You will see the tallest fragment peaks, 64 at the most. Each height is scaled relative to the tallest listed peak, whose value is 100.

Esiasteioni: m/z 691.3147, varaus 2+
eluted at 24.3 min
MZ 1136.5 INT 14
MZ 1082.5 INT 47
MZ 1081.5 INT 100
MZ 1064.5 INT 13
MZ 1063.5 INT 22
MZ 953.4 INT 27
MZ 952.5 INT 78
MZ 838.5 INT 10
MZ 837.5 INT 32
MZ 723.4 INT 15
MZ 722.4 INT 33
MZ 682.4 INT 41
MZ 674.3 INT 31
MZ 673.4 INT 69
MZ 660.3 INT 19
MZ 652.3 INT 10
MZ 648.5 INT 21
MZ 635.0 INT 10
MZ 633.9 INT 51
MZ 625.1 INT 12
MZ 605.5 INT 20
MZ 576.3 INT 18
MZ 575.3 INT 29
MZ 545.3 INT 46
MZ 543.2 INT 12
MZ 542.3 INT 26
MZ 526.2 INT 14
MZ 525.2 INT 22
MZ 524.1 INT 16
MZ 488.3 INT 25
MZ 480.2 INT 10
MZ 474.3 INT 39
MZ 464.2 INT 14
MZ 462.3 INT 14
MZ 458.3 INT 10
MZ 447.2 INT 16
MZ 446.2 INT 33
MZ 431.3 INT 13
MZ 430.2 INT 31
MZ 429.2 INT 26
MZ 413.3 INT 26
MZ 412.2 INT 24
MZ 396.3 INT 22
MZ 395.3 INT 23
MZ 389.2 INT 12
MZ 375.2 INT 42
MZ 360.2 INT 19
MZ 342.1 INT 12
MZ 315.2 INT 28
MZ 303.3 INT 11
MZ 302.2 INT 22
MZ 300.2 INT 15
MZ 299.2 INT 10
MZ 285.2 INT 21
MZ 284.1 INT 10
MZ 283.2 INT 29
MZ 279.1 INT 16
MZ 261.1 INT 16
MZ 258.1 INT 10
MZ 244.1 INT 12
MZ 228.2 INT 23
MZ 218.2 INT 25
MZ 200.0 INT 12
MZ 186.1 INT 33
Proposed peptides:
- DGKEDDFSGAGGVK - 99%
Mods: none
Mass error: -0.6 ppm
Backbone bonds with an ion: 12 of 13
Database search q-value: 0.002
Order taken from the database: V13-K14
Identified fragments:
- 303.3: y3 +GVK
- 360.2: y4 +G
- 431.3: y5 +A
- 488.3: y6 +G
- 575.3: y7 +S
- 722.4: y8 +F
- 837.5: y9 +D
- 952.5: y10 +D
- 1081.5: y11 +E
- 605.5: y12^2 +K
- 633.9: y13^2 +G
- 430.2: b4
- 545.3: b5 +D
- 660.3: b6 +D
- 1136.5: b12
- 228.2: y2-H2O
- 285.2: y3-H2O
- 1063.5: y11-H2O
- 283.2: b3-H2O
- 412.2: b4-H2O
- 413.3: y5-H2O or b4-NH3
- 682.4: parent-H2O^2
- 723.4: y8 M+1
- 838.5: y9 M+1
- 953.4: y10 M+1
- 1082.5: y11 M+1

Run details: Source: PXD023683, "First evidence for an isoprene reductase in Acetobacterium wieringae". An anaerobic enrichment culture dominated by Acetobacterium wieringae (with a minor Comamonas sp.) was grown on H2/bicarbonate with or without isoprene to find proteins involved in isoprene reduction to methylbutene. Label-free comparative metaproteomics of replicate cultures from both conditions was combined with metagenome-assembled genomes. Conditions of this sample: organism: enrichment culture (Acetobacterium wieringae and Comamonas sp.); material: cells; medium: H2/bicarbonate minimal medium; treatment: no isoprene; time: 10 days. The peptides come from proteins digested with trypsin. The spectra come from Orbitrap Fusion Lumos, and fragmentation was by HCD. Fragment masses are of low resolution, good to about 0.5 m/z.